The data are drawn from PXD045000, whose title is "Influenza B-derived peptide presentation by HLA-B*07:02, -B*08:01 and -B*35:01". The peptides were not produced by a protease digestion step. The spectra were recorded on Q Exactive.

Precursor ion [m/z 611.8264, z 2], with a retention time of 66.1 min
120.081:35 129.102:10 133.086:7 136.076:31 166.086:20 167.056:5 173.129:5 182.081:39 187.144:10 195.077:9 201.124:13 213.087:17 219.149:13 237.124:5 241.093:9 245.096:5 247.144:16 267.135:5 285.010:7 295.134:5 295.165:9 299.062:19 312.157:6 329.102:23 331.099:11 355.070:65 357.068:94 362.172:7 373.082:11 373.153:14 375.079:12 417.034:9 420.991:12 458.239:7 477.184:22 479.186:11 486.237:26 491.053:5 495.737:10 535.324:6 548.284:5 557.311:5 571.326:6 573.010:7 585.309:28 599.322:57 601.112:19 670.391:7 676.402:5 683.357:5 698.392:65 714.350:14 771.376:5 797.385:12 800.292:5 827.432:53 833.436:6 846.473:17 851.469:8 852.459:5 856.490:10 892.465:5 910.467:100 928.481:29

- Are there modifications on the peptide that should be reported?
  Yes; oxidation on M3.

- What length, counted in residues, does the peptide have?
  A total of 11 residues.

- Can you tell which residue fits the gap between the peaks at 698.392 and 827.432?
  The distance between the peaks is 129.040, which fits the residue mass of glutamate (E), 129.043.

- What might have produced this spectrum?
  1) LPM[Oxidation]GALVETIY | 99%

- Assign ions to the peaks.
  136.076 is Y immonium, 182.081 is y1, 295.165 is y2, 373.153 is PM[Oxidation]GA internal, 486.237 is b5, 535.324 is b6-CH4SO, 571.326 is a6, 585.309 is PM[Oxidation]GALV internal, 599.322 is b6, 670.391 is a7, 698.392 is b7, 827.432 is b8, 910.467 is b9-H2O, 928.481 is b9

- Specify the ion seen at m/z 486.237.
  At m/z 486.237 the ion is b5, which denotes the first 5 residues (LPMGA), charge 1+.

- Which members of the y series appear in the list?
  y1 and y2.

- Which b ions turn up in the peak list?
  b5, b6, b7, b8 and b9.